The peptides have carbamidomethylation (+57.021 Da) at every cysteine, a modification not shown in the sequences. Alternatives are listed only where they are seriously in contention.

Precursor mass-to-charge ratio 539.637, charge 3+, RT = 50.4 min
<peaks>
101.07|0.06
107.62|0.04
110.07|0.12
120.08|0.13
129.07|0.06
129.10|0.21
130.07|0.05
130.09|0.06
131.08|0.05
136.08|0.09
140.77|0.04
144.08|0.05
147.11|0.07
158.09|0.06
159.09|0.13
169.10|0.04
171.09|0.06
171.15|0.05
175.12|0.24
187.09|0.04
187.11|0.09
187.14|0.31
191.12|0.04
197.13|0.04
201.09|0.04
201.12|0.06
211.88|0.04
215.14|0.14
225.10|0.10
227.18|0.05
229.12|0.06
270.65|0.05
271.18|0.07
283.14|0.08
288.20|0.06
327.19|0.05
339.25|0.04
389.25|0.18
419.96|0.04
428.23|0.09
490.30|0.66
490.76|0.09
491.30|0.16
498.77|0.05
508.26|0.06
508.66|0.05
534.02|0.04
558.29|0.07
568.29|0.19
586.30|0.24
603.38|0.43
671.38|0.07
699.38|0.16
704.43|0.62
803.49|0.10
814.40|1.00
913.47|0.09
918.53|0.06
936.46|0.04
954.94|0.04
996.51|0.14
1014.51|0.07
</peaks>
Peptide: VRGDGTLDVTITTLR
Posterior probability: 99%
Could also be: -
Modified residues: none
Bond coverage: 10 of 14
Assignments:
<peaks>
101.07|0.06 <unknown>
107.62|0.04 <unknown>
110.07|0.12 <unknown>
120.08|0.13 <unknown>
129.07|0.06 <unknown>
129.10|0.21 <unknown>
130.07|0.05 <unknown>
130.09|0.06 <unknown>
131.08|0.05 <unknown>
136.08|0.09 <unknown>
140.77|0.04 <unknown>
144.08|0.05 <unknown>
147.11|0.07 <unknown>
158.09|0.06 <y1-NH3>
159.09|0.13 <unknown>
169.10|0.04 <unknown>
171.09|0.06 <unknown>
171.15|0.05 <unknown>
175.12|0.24 <y1>
187.09|0.04 <unknown>
187.11|0.09 <unknown>
187.14|0.31 <internal TL-CO>
191.12|0.04 <unknown>
197.13|0.04 <internal TL-H2O>
201.09|0.04 <unknown>
201.12|0.06 <internal VT>
211.88|0.04 <unknown>
215.14|0.14 <internal TL>
225.10|0.10 <unknown>
227.18|0.05 <unknown>
229.12|0.06 <internal LD>
270.65|0.05 <unknown>
271.18|0.07 <y2-NH3>
283.14|0.08 <unknown>
288.20|0.06 <y2>
327.19|0.05 <unknown>
339.25|0.04 <unknown>
389.25|0.18 <y3>
419.96|0.04 <unknown>
428.23|0.09 <b4>
490.30|0.66 <y4>
490.76|0.09 <unknown>
491.30|0.16 <unknown>
498.77|0.05 <b10-H2O++>
508.26|0.06 <unknown>
508.66|0.05 <unknown>
534.02|0.04 <unknown>
558.29|0.07 <unknown>
568.29|0.19 <b6-H2O>
586.30|0.24 <b6>
603.38|0.43 <y5>
671.38|0.07 <a7>
699.38|0.16 <b7>
704.43|0.62 <y6>
803.49|0.10 <y7>
814.40|1.00 <b8>
913.47|0.09 <b9>
918.53|0.06 <y8>
936.46|0.04 <unknown>
954.94|0.04 <unknown>
996.51|0.14 <b10-H2O>
1014.51|0.07 <b10>
</peaks>

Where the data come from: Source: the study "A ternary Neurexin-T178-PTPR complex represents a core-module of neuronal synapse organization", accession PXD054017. The study covers Mus musculus and Rattus norvegicus. Conditions of this sample: genotype: T178B knockdown (shRNA); treatment: affinity purification with anti-PTPRS; method: Q Exactive HF-X, HCD top25. The enzyme used for digestion was trypsin.